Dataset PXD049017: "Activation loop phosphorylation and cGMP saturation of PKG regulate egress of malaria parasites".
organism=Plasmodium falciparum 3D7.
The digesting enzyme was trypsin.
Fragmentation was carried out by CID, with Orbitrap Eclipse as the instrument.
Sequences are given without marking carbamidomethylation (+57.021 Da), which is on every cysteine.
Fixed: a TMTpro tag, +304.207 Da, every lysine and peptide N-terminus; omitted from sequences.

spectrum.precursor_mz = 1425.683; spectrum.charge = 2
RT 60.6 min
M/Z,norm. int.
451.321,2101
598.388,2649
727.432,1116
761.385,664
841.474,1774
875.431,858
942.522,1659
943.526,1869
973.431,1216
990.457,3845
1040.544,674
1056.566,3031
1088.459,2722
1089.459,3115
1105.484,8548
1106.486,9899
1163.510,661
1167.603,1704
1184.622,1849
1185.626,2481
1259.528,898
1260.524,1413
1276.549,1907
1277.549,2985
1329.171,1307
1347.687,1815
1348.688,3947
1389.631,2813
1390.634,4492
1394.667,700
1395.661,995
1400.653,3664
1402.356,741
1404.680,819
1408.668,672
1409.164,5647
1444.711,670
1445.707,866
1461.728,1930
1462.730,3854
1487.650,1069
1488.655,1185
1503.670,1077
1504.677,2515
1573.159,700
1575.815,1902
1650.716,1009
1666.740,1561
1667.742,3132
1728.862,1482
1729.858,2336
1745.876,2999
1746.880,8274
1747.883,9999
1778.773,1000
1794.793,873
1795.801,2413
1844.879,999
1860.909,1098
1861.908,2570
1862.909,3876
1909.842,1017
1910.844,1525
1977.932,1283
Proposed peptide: NNNNNDDGNINYQNTNEFK
Estimated confidence: 99%
Molecular formula: C106[13C]14H182N32[15N]4O44
Share of listed intensity explained: 54%
Backbone bonds with an ion: 14 of 18
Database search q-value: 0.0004
Residues whose order the peaks leave open: N1-N4, G8-N9
Assigned peaks: 451.321 = y(1)+; 598.388 = y(2)+; 727.432 = y(3)+; 841.474 = y(4)+; 942.522 = y(5)+; 1056.566 = y(6)+; 1184.622 = y(7)+; 1347.687 = y(8)+; 1461.728 = y(9)+; 1745.876 = y(12)+; 1860.909 = y(13)+; 761.385 = b(4)+; 875.431 = b(5)+; 990.457 = b(6)+; 1105.484 = b(7)+; 1276.549 = b(9)+; 1389.631 = b(10)+; 1503.670 = b(11)+; 1666.740 = b(12)+; 1794.793 = b(13)+; 1167.603 = y(7)-NH3+; 1444.711 = y(9)-NH3+; 1728.862 = y(12)-NH3+; 973.431 = b(6)-NH3+; 1088.459 = b(7)-NH3+; 1259.528 = b(9)-NH3+; 943.526 = y(5)+ M+1; 1089.459 = b(7)-NH3+ M+1; 1106.486 = b(7)+ M+1; 1185.626 = y(7)+ M+1; 1277.549 = b(9)+ M+1; 1390.634 = b(10)+ M+1; 1445.707 = y(9)-NH3+ M+1; 1729.858 = y(12)-NH3+ M+1